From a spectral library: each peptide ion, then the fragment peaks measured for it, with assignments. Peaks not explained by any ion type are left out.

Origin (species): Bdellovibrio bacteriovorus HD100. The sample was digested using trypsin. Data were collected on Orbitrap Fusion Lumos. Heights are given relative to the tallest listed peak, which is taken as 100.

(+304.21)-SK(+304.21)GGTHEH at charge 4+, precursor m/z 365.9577
110.07 [51] "immonium H"
156.08 [38] "y1"
211.59 [21] "y3^2"
267.11 [34] "y2-18"
285.12 [18] "y2"
305.21 [100] "tag ion"
392.25 [23] "b1"
412.78 [24] "b2^2"
422.18 [29] "y3"
469.80 [15] "b4^2"
Posterior probability: 99%

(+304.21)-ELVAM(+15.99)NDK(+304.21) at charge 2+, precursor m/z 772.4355
305.22 [10] "tag ion"
406.26 [6] "a1"
434.26 [26] "b1"
451.32 [23] "y1"
519.35 [4] "a2"
547.34 [20] "b2"
618.42 [9] "a3"
646.41 [22] "b3"
680.39 [9] "y3"
717.45 [12] "b4"
740.44 [100] "p-64^2"
763.43 [18] "p-18^2"
800.49 [7] "b5-64"
827.43 [3] "y4"
834.46 [12] "y5-64"
864.48 [3] "b5"
898.46 [10] "y5"
933.53 [5] "y6-64"
1029.55 [8] "b7-64"
1046.62 [6] "y7-64"
Posterior probability: 99%

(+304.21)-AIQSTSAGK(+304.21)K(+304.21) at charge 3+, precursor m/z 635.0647
305.21 [33] "tag ion"
348.26 [19] "a1"
376.25 [100] "b1"
451.32 [63] "y1"
461.34 [10] "a2"
470.82 [28] "y3^2"
489.34 [69] "b2"
506.35 [14] "y4^2"
549.86 [24] "y5^2"
600.38 [21] "y6^2"
617.39 [39] "b3"
629.06 [21] "p-18^3"
643.90 [17] "y7^2"
698.92 [11] "y8-18^2"
704.43 [21] "b4"
707.93 [49] "y8^2"
726.94 [19] "b9^2"
764.47 [46] "y9^2"
940.65 [28] "y3"
963.54 [13] "b7"
1011.69 [17] "y4"
1020.57 [10] "b8"
1098.71 [21] "y5"
1199.77 [15] "y6"
1286.80 [33] "y7"
1414.85 [12] "y8"
Posterior probability: 99%

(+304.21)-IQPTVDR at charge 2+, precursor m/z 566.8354
175.12 [100] "y1"
273.12 [13] "y2-17"
290.15 [8] "y2"
298.18 [5] "int(PTV)"
305.21 [15] "tag ion"
372.19 [8] "y3-17"
389.21 [6] "y3"
390.30 [18] "a1"
413.20 [12] "int(PTVD)"
418.30 [55] "b1"
518.36 [6] "a2"
546.36 [86] "b2"
557.83 [5] "p-18^2"
570.29 [26] "y5-17"
587.31 [39] "y5"
697.36 [7] "y6-18"
698.34 [16] "y6-17"
715.37 [23] "y6"
716.46 [4] "a4"
726.45 [10] "b4-18"
744.46 [22] "b4"
815.53 [3] "a5"
843.52 [7] "b5"
958.55 [26] "b6"
Posterior probability: 98%

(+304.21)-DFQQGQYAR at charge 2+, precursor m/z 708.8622
229.13 [6] "y2-17"
246.16 [4] "y2"
305.21 [4] "tag ion"
392.19 [6] "y3-17"
409.22 [4] "y3"
420.24 [23] "b1"
537.28 [3] "y4"
539.31 [3] "a2"
567.31 [13] "b2"
594.30 [10] "y5"
667.37 [3] "a3"
695.37 [22] "b3"
699.85 [3] "p-18^2"
700.35 [7] "p-17^2"
705.33 [4] "y6-17"
722.36 [9] "y6"
795.43 [3] "a4"
823.43 [10] "b4"
850.41 [8] "y7"
880.45 [11] "b5"
980.46 [4] "y8-17"
997.48 [100] "y8"
1008.50 [13] "b6"
Posterior probability: 99%